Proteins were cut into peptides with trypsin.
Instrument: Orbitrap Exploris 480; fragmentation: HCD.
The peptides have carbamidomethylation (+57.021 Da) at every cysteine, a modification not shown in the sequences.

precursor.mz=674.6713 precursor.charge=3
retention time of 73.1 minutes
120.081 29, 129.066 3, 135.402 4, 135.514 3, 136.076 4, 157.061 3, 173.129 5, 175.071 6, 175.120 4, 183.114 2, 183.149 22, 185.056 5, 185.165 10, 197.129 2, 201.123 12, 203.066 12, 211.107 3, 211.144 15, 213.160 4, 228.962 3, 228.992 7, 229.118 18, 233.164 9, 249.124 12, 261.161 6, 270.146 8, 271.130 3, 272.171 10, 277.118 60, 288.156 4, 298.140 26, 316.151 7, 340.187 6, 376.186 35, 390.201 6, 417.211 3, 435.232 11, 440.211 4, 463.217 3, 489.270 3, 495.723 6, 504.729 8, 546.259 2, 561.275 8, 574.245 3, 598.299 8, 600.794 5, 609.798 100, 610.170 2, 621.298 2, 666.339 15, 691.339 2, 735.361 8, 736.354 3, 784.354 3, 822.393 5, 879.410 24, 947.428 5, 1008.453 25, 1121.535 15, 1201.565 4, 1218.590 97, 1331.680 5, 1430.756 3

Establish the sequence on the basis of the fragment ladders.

Since the precursor at m/z 674.6713 has charge 3+, its neutral mass is 2020.992 Da.

The y-ion series, read from the C-terminus, with a start of 19.018 (water plus a proton):
y1 175.120: +156.102 = R
y2 272.171: +97.051 = P
y3 435.232: +163.061 = Y
y4 598.299: +163.067 = Y
y5 735.361: +137.062 = H
y6 822.393: +87.032 = S
y7 879.410: +57.017 = G
y8 1008.453: +129.043 = E
y9 1121.535: +113.082 = L/I
y10 1218.590: +97.055 = P
y11 1331.680: +113.090 = L/I
y12 1430.756: +99.076 = V
Step from the final y ion to the whole peptide (MH+): 591.24 = a stretch of undetermined residues

The b ladder begins at 1.007 (a proton) and is read from the N-terminus:
b2 203.066: +202.059 = possibly A + M, or D + S
b3 316.151: +113.085 = L/I
b4 463.217: +147.066 = F
b6 691.339: +228.122 = possibly D + L/I, or E + V

b 463.217 plus y 1430.756 differs from the neutral mass plus two protons by 129.03 = E

From these steps alone: <gap 202.059>LFEVLPLEGSHYYPR. L stands for leucine or isoleucine, which have the same mass.

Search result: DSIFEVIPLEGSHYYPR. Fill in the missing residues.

DS accounts for the 202.059 gap (calc. 202.059).
Its calculated mass is 2020.989 Da, and the precursor gives 2020.992.

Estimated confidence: confident
Assigned peaks:
y1	175.120
y2	272.171
y3	435.232
y4	598.299
y5	735.361
y6	822.393
y7	879.410
y7++	440.211
y8	1008.453
y8++	504.729
y9	1121.535
y9++	561.275
y10	1218.590
y10++	609.798
y11	1331.680
y11++	666.339
y12	1430.756
b2	203.066
b3	316.151
b4	463.217
b6	691.339
y8-H2O++	495.723
y10-NH3	1201.565
y10-H2O++	600.794
b2-H2O	185.056
b3-H2O	298.140
b5-H2O	574.245
a2	175.071
a3	288.156
internal-SI-CO	173.129
internal-SI-H2O	183.114
internal-IP-CO	183.149
internal-VI-CO	185.165
internal-SI	201.123
internal-EV-H2O	211.107
internal-IP	211.144
internal-VI	213.160
internal-EV	229.118
internal-IF-CO	233.164
internal-FE-CO	249.124
internal-IF	261.161
internal-FE	277.118
internal-PLE	340.187
internal-FEV	376.186
internal-IFE	390.201
internal-IFEV	489.270
internal-PLEGSH	621.298
imm. F	120.081
imm. Y	136.076